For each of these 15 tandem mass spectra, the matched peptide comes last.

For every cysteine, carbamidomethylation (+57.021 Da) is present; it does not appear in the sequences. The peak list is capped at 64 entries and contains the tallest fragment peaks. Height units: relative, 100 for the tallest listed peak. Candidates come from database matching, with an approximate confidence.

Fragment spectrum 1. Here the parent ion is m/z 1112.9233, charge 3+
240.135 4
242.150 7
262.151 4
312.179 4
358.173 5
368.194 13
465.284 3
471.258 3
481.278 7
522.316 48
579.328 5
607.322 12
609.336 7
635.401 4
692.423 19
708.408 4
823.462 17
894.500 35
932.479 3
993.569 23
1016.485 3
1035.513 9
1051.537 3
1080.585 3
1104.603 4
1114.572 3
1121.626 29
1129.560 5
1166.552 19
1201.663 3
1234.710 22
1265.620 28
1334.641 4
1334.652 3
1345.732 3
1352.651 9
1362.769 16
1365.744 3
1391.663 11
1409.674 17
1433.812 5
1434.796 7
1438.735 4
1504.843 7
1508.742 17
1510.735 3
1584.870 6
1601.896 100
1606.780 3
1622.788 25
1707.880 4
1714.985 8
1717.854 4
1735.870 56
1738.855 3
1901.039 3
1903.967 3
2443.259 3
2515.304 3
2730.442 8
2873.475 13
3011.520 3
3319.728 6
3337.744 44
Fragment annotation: 312.179 (y2), 522.316 (y4), 635.401 (y5), 692.423 (y6), 823.462 (y7), 894.500 (y8), 993.569 (y9), 1121.626 (y10), 1234.710 (y11), 1362.769 (y12), 1433.812 (y13), 1504.843 (y14), 1601.896 (y15), 1714.985 (y16), 2730.442 (y26), 242.150 (b2), 607.322 (b5), 1035.513 (b9), 1166.552 (b10), 1265.620 (b11), 1352.651 (b12), 1409.674 (b13), 1508.742 (b14), 1622.788 (b15), 1735.870 (b16), 1903.967 (b18), 2443.259 (b23), 1104.603 (y10-NH3), 1345.732 (y12-NH3), 1584.870 (y15-NH3), 2515.304 (y24-NH3), 1334.641 (b12-H2O), 1391.663 (b13-H2O), 1717.854 (b16-H2O), 579.328 (a5), 1707.880 (a16), 240.135 (internal PAA), 358.173 (internal SGVN), 368.194 (internal PAAQ), 481.278 (internal PAAQL), 609.336 (internal PAAQLQ)
Sequence: LQVEHPTTEMVSGVNLPAAQLQVAMGIPLHR
Est. probability: 0.99

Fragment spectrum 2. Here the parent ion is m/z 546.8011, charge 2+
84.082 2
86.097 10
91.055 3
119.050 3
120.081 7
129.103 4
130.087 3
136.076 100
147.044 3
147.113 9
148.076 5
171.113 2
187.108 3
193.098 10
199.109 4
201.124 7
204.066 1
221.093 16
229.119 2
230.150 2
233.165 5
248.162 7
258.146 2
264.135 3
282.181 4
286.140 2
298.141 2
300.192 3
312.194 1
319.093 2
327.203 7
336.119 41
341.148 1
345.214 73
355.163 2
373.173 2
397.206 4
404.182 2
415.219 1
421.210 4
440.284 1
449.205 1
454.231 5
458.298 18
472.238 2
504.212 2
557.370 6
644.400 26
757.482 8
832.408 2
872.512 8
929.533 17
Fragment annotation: 147.113 (y1), 248.162 (y2), 345.214 (y3), 458.298 (y4), 557.370 (y5), 644.400 (y6), 757.482 (y7), 872.512 (y8), 929.533 (y9), 221.093 (b2), 336.119 (b3), 449.205 (b4), 129.103 (y1-H2O), 130.087 (y1-NH3), 230.150 (y2-H2O), 327.203 (y3-H2O), 440.284 (y4-H2O), 193.098 (a2), 421.210 (a4), 171.113 (internal PT-CO), 187.108 (internal SV), 199.109 (internal PT), 201.124 (internal LS), 229.119 (internal DL), 282.181 (internal LSV-H2O), 286.140 (internal GDL), 300.192 (internal LSV), 312.194 (internal LPT), 373.173 (internal GDLS), 415.219 (internal DLSV), 84.082 (imm K-NH3), 86.097 (imm L/I), 136.076 (imm Y)
Sequence: YGDLSVLPTK
Est. probability: 0.99

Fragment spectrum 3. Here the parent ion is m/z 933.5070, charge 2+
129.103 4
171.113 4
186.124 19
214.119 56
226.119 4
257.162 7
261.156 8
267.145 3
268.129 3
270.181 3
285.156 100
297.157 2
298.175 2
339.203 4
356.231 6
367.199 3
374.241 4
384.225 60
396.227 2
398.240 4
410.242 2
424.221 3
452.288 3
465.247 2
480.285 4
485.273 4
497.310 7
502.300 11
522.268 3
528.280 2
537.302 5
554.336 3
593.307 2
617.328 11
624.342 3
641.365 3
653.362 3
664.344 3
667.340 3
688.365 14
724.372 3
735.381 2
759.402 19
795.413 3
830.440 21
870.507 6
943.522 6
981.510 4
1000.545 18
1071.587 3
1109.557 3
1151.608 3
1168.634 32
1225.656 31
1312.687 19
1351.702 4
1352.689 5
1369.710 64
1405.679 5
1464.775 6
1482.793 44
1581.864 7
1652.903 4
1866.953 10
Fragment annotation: 261.156 (y2), 374.241 (y3), 502.300 (y4), 617.328 (y5), 688.365 (y6), 759.402 (y7), 830.440 (y8), 943.522 (y9), 1000.545 (y10), 1071.587 (y11), 1168.634 (y12), 1225.656 (y13), 1312.687 (y14), 1369.710 (y15), 1482.793 (y16), 1581.864 (y17), 1652.903 (y18), 214.119 (b2), 285.156 (b3), 384.225 (b4), 497.310 (b5), 554.336 (b6), 641.365 (b7), 129.103 (y1-H2O), 356.231 (y3-H2O), 485.273 (y4-NH3), 1151.608 (y12-NH3), 1351.702 (y15-H2O), 1352.689 (y15-NH3), 1464.775 (y16-H2O), 267.145 (b3-H2O), 268.129 (b3-NH3), 367.199 (b4-NH3), 480.285 (b5-NH3), 537.302 (b6-NH3), 624.342 (b7-NH3), 186.124 (a2), 257.162 (a3), 171.113 (internal VA), 226.119 (internal GPA), 270.181 (internal VAV), 339.203 (internal PAGL), 410.242 (internal PAGLA)
Sequence: NVAVIGSGPAGLAAADQLNK
Est. probability: 0.99

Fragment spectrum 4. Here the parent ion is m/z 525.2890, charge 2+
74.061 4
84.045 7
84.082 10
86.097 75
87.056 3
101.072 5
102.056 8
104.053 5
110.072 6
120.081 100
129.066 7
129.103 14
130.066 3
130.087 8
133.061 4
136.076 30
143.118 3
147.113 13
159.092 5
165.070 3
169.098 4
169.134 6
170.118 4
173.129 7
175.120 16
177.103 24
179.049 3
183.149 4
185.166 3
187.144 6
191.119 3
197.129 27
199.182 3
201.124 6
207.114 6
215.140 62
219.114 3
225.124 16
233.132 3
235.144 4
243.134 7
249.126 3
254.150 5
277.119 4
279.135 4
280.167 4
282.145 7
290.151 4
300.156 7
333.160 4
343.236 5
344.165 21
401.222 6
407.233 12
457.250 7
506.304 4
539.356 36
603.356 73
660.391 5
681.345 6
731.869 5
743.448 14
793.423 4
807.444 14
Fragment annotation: 147.113 (y1), 407.233 (y3), 506.304 (y4), 603.356 (y5), 807.444 (y7), 243.134 (b2), 300.156 (b3), 129.103 (y1-H2O), 130.087 (y1-NH3), 343.236 (y3-CH4SO), 539.356 (y5-CH4SO), 743.448 (y7-CH4SO), 225.124 (b2-H2O), 282.145 (b3-H2O), 102.056 (a1), 215.140 (a2), 169.134 (internal PV-CO), 197.129 (internal PV), 344.165 (internal PVM[Oxidation]), 457.250 (internal PVM[Oxidation]I), 84.045 (imm E-H2O), 84.082 (imm K-NH3), 86.097 (imm L/I), 104.053 (imm M), 120.081 (imm F)
Sequence: EIGFPVM[Oxidation]IK
Est. probability: 0.99

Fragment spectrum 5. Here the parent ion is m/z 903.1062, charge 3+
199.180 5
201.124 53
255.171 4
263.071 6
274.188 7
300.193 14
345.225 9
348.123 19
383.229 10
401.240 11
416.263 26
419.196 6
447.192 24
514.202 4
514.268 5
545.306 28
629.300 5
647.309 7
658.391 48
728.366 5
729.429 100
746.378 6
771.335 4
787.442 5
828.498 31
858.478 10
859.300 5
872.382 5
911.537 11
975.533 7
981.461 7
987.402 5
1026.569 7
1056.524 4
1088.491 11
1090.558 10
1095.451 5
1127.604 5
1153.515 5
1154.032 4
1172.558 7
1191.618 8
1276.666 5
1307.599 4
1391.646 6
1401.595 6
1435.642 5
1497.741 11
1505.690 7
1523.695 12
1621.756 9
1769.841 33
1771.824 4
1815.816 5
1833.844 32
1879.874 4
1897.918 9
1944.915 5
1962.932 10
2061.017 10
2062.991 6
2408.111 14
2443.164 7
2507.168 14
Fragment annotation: 274.188 (y2), 345.225 (y3), 416.263 (y4), 545.306 (y5), 658.391 (y6), 729.429 (y7), 828.498 (y8), 975.533 (y9), 1090.558 (y10), 1191.618 (y11), 1833.844 (y16), 981.461 (y17++), 2061.017 (y18), 1154.032 (y20++), 2408.111 (y21), 2507.168 (y22), 201.124 (b2), 300.193 (b3), 401.240 (b4), 647.309 (b6), 746.378 (b7), 911.537 (y9-CH4SO), 1127.604 (y11-CH4SO), 1769.841 (y16-CH4SO), 1815.816 (y16-H2O), 1944.915 (y17-NH3), 383.229 (b4-H2O), 514.268 (b5-H2O), 629.300 (b6-H2O), 728.366 (b7-H2O), 263.071 (internal DM[Oxidation]), 348.123 (internal TMD), 447.192 (internal VTMD)
Sequence: SIVTMDVKPWDDETDM[Oxidation]VALEAAVR
Est. probability: 0.99

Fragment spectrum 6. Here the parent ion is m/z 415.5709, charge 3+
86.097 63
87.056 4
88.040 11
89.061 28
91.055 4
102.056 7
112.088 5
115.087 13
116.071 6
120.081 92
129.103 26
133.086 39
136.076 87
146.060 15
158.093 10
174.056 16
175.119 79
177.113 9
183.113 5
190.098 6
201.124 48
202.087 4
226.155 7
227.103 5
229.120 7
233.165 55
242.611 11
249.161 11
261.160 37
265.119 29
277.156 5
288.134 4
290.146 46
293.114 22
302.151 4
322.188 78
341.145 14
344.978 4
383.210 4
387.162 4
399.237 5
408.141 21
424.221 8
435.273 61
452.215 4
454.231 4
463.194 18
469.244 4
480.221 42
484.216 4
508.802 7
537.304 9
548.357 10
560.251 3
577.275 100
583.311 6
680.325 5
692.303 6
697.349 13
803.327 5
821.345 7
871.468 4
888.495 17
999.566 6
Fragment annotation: 175.119 (y1), 322.188 (y2), 435.273 (y3), 548.357 (y4), 888.495 (y7), 508.802 (y8++), 229.120 (b2), 583.311 (b5), 697.349 (b6), 158.093 (y1-NH3), 871.468 (y7-NH3), 999.566 (y8-NH3), 680.325 (b6-NH3), 88.040 (a1), 201.124 (a2), 341.145 (internal PEN), 454.231 (internal PENL), 469.244 (internal KPEN), 86.097 (imm L/I), 87.056 (imm N), 102.056 (imm E), 112.088 (imm R-NH3), 120.081 (imm F)
Sequence: DLKPENLLFR
Est. probability: 0.99

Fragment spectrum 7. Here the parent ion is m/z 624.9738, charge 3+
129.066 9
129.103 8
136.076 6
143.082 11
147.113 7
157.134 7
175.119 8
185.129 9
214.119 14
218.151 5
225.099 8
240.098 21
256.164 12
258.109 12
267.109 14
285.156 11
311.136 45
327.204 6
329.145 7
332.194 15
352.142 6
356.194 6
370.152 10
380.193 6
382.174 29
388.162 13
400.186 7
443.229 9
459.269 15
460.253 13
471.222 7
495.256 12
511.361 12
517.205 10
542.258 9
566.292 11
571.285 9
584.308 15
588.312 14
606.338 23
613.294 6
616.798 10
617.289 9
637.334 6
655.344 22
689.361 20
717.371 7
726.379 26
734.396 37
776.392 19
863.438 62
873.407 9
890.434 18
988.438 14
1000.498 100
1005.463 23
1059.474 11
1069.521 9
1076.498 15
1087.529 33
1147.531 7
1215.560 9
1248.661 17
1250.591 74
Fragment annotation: 147.113 (y1), 218.151 (y2), 332.194 (y3), 460.253 (y4), 588.312 (y5), 689.361 (y6), 776.392 (y7), 890.434 (y8), 1005.463 (y9), 1076.498 (y10), 1147.531 (y11), 258.109 (b2), 329.145 (b3), 400.186 (b4), 584.308 (b6), 655.344 (b7), 726.379 (b8), 129.103 (y1-H2O), 443.229 (y4-NH3), 571.285 (y5-NH3), 873.407 (y8-NH3), 988.438 (y9-NH3), 1059.474 (y10-NH3), 863.438 (y18-H2O++), 240.098 (b2-H2O), 311.136 (b3-H2O), 382.174 (b4-H2O), 495.256 (b5-H2O), 566.292 (b6-H2O), 637.334 (b7-H2O), 143.082 (internal AA), 157.134 (internal AI-CO), 185.129 (internal AI), 214.119 (internal AAA), 256.164 (internal AAI), 285.156 (internal AAAA), 327.204 (internal AAIA)
Sequence: EQAAIAAAAADNSTQQNAK
Est. probability: 0.99

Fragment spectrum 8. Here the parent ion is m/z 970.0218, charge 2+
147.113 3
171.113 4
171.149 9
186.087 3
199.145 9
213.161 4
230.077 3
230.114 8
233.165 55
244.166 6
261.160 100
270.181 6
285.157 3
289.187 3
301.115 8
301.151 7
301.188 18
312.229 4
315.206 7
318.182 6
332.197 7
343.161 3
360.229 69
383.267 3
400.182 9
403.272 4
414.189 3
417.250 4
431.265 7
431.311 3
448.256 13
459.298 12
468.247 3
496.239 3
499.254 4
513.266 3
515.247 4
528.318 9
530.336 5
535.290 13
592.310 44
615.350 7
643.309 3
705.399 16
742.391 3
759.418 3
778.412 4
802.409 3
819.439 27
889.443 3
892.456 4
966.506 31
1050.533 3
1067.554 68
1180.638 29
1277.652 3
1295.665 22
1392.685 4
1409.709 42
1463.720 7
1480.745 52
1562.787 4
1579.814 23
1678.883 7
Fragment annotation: 147.113 (y1), 244.166 (y2), 301.188 (y3), 448.256 (y4), 535.290 (y5), 592.310 (y6), 705.399 (y7), 819.439 (y8), 966.506 (y9), 1067.554 (y10), 1180.638 (y11), 1295.665 (y12), 1409.709 (y13), 1480.745 (y14), 1579.814 (y15), 1678.883 (y16), 261.160 (b2), 360.229 (b3), 459.298 (b4), 530.336 (b5), 802.409 (y8-NH3), 1050.533 (y10-NH3), 1277.652 (y12-H2O), 1392.685 (y13-NH3), 1463.720 (y14-NH3), 1562.787 (y15-NH3), 233.165 (a2), 171.113 (internal VA), 171.149 (internal VV-CO), 186.087 (internal AN), 199.145 (internal VV), 213.161 (internal IV), 230.077 (internal ND), 270.181 (internal VVA), 285.157 (internal VAN), 301.115 (internal AND), 312.229 (internal IVV), 343.161 (internal NDI), 383.267 (internal IVVA), 400.182 (internal VAND)
Sequence: FIVVANDITFNIGSFGPK
Est. probability: 0.99

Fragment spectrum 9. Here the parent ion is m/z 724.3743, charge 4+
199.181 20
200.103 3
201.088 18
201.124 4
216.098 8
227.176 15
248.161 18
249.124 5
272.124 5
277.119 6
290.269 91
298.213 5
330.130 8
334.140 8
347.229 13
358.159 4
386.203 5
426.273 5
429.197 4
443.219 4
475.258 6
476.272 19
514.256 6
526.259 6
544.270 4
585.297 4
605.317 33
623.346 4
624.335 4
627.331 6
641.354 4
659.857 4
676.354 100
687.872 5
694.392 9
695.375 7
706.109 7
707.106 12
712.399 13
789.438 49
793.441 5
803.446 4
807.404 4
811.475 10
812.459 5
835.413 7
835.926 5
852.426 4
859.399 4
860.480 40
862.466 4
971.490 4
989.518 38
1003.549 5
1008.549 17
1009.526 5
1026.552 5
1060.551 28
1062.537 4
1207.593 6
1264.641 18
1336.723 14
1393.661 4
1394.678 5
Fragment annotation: 248.161 (y2), 347.229 (y3), 476.272 (y4), 605.317 (y5), 676.354 (y6), 789.438 (y7), 860.480 (y8), 989.518 (y9), 1060.551 (y10), 1264.641 (y12), 227.176 (b2), 298.213 (b3), 426.273 (b4), 641.354 (b7), 712.399 (b8), 811.475 (b9), 1026.552 (b12), 623.346 (b7-H2O), 624.335 (b7-NH3), 694.392 (b8-H2O), 695.375 (b8-NH3), 1008.549 (b12-H2O), 1009.526 (b12-NH3), 1336.723 (b15-H2O), 199.181 (a2), 200.103 (internal AQ), 201.088 (internal AE), 201.124 (internal VT), 216.098 (internal NT), 249.124 (internal TF), 272.124 (internal AEA), 277.119 (internal FE), 330.130 (internal AEE), 334.140 (internal FEG), 358.159 (internal EEV), 386.203 (internal TGIN), 429.197 (internal AEEV)
Sequence: LLAQGGTAVGTGINTFEGFAEAIAEEVTK
Est. probability: 0.99

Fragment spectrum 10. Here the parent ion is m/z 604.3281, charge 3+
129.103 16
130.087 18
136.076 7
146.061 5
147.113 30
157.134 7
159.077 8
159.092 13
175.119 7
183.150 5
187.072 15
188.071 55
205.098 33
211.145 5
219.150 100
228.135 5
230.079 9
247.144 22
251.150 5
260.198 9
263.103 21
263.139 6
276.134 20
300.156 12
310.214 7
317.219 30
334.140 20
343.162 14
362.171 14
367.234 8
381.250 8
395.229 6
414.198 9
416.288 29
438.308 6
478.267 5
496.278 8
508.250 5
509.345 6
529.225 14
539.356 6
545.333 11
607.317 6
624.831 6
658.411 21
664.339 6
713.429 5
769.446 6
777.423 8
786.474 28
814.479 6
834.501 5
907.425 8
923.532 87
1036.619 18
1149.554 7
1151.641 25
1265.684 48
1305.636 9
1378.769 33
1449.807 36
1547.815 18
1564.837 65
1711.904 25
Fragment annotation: 147.113 (y1), 260.198 (y2), 317.219 (y3), 416.288 (y4), 545.333 (y5), 658.411 (y6), 786.474 (y7), 923.532 (y8), 1036.619 (y9), 1151.641 (y10), 1265.684 (y11), 1378.769 (y12), 1449.807 (y13), 1564.837 (y14), 1711.904 (y15), 247.144 (b2), 362.171 (b3), 129.103 (y1-H2O), 130.087 (y1-NH3), 769.446 (y7-NH3), 1547.815 (y14-NH3), 219.150 (a2), 159.077 (internal DA-CO), 187.072 (internal DA), 228.135 (internal LN), 230.079 (internal ND), 251.150 (internal IH), 263.103 (internal FD), 300.156 (internal DAL), 334.140 (internal FDA), 343.162 (internal LND), 414.198 (internal DALN), 508.250 (internal HQLE)
Sequence: VFDALNDIHQLEVGIK
Est. probability: 0.99

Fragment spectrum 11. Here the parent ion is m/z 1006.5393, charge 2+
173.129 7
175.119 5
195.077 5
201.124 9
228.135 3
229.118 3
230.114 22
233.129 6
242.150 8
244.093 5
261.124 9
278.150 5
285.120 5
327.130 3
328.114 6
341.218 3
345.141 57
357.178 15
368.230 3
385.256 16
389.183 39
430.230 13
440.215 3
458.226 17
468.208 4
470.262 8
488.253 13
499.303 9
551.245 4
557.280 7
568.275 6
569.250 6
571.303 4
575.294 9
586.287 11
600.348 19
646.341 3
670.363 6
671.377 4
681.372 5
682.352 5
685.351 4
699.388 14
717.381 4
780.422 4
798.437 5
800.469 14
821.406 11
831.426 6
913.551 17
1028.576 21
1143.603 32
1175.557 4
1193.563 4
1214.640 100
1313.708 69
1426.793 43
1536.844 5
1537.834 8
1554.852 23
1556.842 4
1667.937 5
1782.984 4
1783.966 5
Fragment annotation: 175.119 (y1), 385.256 (y3), 499.303 (y4), 600.348 (y5), 800.469 (y7), 913.551 (y8), 1028.576 (y9), 1143.603 (y10), 1214.640 (y11), 1313.708 (y12), 1426.793 (y13), 1554.852 (y14), 1667.937 (y15), 230.114 (b2), 345.141 (b3), 458.226 (b4), 586.287 (b5), 798.437 (b7), 368.230 (y3-NH3), 1536.844 (y14-H2O), 1537.834 (y14-NH3), 327.130 (b3-H2O), 328.114 (b3-NH3), 440.215 (b4-H2O), 568.275 (b5-H2O), 780.422 (b7-H2O), 430.230 (a4), 173.129 (internal TV-CO), 201.124 (internal TV), 229.118 (internal DI), 242.150 (internal IQ), 244.093 (internal QD), 341.218 (internal QLV), 357.178 (internal QDI), 470.262 (internal DIQL)
Sequence: TQDIQLVADDLTVTNPIR
Est. probability: 0.99

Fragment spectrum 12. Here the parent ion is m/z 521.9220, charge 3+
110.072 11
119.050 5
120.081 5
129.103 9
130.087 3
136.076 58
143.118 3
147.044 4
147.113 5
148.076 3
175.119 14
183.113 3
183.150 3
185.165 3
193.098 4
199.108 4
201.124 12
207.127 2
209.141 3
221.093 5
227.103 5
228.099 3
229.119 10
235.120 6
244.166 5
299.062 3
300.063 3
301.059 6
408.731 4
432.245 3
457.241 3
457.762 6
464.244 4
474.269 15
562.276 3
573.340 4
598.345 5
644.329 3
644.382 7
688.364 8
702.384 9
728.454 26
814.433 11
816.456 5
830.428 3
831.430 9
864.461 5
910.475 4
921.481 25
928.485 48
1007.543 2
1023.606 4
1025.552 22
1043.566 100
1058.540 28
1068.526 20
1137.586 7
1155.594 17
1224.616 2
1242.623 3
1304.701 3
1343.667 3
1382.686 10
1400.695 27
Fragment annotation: 175.119 (y1), 474.269 (y4), 864.461 (y8), 921.481 (y9), 1058.540 (y10), 1155.594 (y11), 1242.623 (y12), 1343.667 (y13), 1400.695 (y14), 221.093 (b2), 457.241 (y4-NH3), 1137.586 (y11-H2O), 1224.616 (y12-H2O), 1382.686 (y14-H2O), 193.098 (a2), 110.072 (imm H), 136.076 (imm Y)
Sequence: YGTSPHGGYGLGLER
Est. probability: 0.99

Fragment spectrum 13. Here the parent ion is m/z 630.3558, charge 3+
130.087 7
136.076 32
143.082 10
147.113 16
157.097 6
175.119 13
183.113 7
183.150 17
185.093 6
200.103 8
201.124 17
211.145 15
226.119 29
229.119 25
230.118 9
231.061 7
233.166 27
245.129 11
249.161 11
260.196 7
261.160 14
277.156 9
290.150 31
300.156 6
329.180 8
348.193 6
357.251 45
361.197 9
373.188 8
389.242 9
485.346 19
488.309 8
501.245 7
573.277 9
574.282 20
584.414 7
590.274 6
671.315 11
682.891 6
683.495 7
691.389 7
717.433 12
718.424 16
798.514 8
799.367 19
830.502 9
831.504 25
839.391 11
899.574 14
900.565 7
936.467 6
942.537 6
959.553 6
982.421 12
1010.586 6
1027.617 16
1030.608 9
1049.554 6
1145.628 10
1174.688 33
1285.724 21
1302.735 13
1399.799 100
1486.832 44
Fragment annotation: 147.113 (y1), 260.196 (y2), 357.251 (y3), 485.346 (y4), 584.414 (y5), 798.514 (y7), 1027.617 (y9), 1174.688 (y10), 1302.735 (y11), 1399.799 (y12), 1486.832 (y13), 143.082 (b2), 290.150 (b3), 130.087 (y1-NH3), 1010.586 (y9-NH3), 1285.724 (y11-NH3), 157.097 (internal SP-CO), 183.113 (internal LS-H2O), 183.150 (internal PL-CO), 185.093 (internal SP), 201.124 (internal LS), 211.145 (internal PL), 226.119 (internal PQ), 233.166 (internal FL-CO), 261.160 (internal FL), 348.193 (internal FLS), 373.188 (internal PQF), 501.245 (internal PQFQ)
Sequence: AAFLSPQFQTDVVKPLK
Est. probability: 0.99

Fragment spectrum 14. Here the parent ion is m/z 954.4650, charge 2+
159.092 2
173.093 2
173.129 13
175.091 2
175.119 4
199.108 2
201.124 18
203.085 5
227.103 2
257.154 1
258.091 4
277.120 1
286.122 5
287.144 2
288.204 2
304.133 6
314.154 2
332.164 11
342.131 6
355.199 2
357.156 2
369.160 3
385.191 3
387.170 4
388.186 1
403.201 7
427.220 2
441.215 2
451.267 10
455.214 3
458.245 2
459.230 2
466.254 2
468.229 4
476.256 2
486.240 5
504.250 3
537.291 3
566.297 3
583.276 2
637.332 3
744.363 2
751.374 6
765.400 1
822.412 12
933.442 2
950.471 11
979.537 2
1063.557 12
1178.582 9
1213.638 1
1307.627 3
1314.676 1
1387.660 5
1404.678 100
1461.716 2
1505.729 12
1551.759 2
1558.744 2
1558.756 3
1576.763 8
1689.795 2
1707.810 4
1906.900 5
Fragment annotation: 175.119 (y1), 466.254 (y4), 537.291 (y5), 765.400 (y7), 979.537 (y9), 1213.638 (y11), 1314.676 (y12), 277.120 (b2)
Sequence: FETDTTSFTILDAPGHR
Est. probability: 0.90

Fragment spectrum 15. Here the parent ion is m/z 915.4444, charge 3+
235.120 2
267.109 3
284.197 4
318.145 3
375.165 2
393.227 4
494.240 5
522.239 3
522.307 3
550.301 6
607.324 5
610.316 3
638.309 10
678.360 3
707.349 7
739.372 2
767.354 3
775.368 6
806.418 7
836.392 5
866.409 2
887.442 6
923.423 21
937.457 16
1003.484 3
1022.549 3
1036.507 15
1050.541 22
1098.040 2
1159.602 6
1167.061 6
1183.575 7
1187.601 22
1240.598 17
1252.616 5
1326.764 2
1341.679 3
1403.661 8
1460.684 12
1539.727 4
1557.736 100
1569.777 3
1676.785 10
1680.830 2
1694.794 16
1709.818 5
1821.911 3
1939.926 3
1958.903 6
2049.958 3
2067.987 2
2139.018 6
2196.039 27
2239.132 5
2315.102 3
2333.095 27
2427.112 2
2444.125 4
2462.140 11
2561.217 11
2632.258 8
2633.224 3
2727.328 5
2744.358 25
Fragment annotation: 393.227 (y3), 707.349 (y6), 836.392 (y7), 923.423 (y8), 1036.507 (y9), 1183.575 (y10), 1240.598 (y11), 1403.661 (y12), 1460.684 (y13), 1557.736 (y14), 1694.794 (y15), 284.197 (b3), 550.301 (b5), 607.324 (b6), 678.360 (b7), 806.418 (b8), 937.457 (b9), 1050.541 (b10), 1187.601 (b11), 1341.679 (b13), 1821.911 (b17), 1539.727 (y14-H2O), 1676.785 (y15-H2O), 2049.958 (y18-NH3), 2444.125 (y22-NH3), 522.307 (a5), 1022.549 (a10), 1159.602 (a11), 235.120 (internal HP), 267.109 (internal EH), 318.145 (internal PGY), 375.165 (internal PGYG), 522.239 (internal PGYGF)
Sequence: IAVEHGAQMIHPGYGFLSENAEFAR
Est. probability: 0.99

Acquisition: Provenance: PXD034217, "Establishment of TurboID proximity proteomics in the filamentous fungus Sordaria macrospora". Sample: Sordaria macrospora. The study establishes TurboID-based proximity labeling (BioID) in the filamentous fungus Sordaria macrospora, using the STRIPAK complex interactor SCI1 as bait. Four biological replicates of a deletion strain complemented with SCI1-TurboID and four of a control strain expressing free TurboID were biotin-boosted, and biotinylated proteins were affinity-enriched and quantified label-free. Digestion protease: trypsin. The data come from Q Exactive HF. These are deconvoluted peaks, so an ion of higher charge, the precursor included, can appear at its 1+ m/z.